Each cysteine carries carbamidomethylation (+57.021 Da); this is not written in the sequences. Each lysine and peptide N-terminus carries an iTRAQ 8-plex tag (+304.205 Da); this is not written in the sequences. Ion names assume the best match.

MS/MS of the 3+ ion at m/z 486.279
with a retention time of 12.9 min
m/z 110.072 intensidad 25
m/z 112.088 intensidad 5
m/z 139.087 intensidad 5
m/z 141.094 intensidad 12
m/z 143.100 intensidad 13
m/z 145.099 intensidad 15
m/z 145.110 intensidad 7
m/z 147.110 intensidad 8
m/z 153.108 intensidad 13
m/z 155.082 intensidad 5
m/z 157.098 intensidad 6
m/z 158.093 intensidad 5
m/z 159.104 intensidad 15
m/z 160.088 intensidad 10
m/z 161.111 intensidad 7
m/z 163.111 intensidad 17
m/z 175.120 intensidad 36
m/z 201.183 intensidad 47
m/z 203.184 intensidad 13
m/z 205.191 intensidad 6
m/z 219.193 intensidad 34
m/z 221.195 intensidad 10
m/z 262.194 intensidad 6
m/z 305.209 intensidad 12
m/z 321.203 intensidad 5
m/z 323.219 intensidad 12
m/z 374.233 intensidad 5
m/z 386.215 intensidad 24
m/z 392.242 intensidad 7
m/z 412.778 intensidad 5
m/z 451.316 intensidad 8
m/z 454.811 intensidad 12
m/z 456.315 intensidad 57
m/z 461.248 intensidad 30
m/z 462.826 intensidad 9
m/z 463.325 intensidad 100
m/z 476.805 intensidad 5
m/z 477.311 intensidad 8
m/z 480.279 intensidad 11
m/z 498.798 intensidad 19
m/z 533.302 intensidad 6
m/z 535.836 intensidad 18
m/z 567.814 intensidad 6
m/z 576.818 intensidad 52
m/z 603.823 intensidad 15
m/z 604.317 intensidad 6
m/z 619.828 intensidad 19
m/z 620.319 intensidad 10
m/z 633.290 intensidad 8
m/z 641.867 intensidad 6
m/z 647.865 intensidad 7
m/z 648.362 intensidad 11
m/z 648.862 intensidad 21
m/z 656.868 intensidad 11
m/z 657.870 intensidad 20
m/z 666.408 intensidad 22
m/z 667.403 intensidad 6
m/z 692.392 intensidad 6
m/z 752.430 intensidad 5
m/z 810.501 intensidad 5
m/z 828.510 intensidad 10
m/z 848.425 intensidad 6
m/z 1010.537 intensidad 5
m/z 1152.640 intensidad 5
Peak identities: 175.12 -> y1 +R, 461.25 -> y4 +TAN, 633.29 -> y6 +GD, 533.30 -> y7^2+ +K, 392.24 -> b1 +S, 412.78 -> b2^2+ +K, 498.80 -> b4^2+ +GD, 641.87 -> b7^2+ +TAN, 158.09 -> y1-NH3, 480.28 -> p-H2O^3+, 112.09 -> R-NH3 immonium
Proposed sequence: SKGDTANR, probability 0.90
Chemical formula: C46[13C]14H105N19[15N]2O20; Monoisotopic mass: 1455.8255 Da; Bond coverage: 4 of 7; Protein's organism: Penaeus vannamei; Residues whose order the peaks leave open: G3-D4, T5-N7

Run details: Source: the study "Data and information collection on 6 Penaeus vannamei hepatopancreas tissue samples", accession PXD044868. Biological source: Penaeus vannamei. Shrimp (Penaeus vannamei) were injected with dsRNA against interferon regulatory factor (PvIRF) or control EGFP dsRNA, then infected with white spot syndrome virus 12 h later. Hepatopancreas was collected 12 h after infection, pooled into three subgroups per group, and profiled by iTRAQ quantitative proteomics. Experimental condition: material: hepatopancreas; treatment: white spot syndrome virus infection; time: 12 h post infection. Cleaved with trypsin. The peptides were measured on Q Exactive HF.